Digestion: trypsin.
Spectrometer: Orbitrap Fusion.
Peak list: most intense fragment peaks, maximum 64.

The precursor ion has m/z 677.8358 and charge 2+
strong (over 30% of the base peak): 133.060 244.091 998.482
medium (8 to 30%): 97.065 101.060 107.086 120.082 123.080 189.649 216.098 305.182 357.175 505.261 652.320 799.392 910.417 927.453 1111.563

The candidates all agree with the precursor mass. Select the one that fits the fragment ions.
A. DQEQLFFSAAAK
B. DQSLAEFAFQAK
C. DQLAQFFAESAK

Option: C; peptide: DQLAQFFAESAK. In terms of matched b and y ions, the counts are 2 for A, 2 for B and 9 for C.

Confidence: firm, 99%
Fragment ions: {"y3 +SAK": 305.18, "y5 +AE": 505.26, "y6 +F": 652.32, "y7 +F": 799.39, "y8 +Q": 927.45, "y9 +A": 998.48, "y10 +L": 1111.56, "b2 +DQ": 244.09, "b3 +L": 357.18, "y8-NH3": 910.42, "a2": 216.10, "immonium F": 120.08}